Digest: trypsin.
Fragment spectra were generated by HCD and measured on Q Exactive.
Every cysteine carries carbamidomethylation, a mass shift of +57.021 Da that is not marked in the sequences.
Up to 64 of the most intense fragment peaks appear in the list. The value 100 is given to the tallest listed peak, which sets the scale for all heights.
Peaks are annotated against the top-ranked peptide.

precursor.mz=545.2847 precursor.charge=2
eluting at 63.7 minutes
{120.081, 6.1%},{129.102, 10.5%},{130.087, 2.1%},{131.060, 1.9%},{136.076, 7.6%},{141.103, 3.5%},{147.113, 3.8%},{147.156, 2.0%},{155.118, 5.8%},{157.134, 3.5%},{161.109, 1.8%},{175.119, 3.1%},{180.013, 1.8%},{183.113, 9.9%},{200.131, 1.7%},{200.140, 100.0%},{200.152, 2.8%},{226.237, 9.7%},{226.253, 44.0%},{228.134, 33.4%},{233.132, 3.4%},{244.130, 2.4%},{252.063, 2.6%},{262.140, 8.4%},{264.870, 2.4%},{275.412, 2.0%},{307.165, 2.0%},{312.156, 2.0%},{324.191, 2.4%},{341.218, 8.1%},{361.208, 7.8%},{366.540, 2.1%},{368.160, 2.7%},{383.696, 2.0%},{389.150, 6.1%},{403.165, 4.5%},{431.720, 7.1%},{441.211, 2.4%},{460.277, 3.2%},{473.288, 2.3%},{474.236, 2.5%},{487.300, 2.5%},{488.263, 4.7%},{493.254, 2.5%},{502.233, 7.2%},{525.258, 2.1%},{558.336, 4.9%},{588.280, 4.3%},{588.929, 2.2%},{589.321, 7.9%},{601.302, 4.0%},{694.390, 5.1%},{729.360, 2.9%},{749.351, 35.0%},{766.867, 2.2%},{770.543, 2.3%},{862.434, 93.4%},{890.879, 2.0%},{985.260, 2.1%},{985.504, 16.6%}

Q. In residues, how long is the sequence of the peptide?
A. 9 amino acid residues.

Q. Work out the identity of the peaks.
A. {"y_1 +K": 147.113, "y_2 +D": 262.140, "y_3 +V": 361.208, "y_4 +V": 460.277, "y_5 +E": 589.321, "y_6 +C": 749.351, "y_7 +L": 862.434, "y_7++": 431.720, "y_8++ +I": 488.263, "b_2 +NI": 228.134, "b_3 +L": 341.218, "b_6 +CEV": 729.360, "y_1-H2O": 129.102, "y_1-NH3": 130.087, "y_2-H2O": 244.130, "b_3-NH3": 324.191, "a_2": 200.140, "int CEV": 389.150, "int LCE": 403.165, "int LCEV": 502.233}

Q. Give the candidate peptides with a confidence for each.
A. NILCEVVDK [almost certain]

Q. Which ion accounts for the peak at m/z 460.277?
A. m/z 460.277 = y_4; the last 4 residues (VVDK), charge 1+.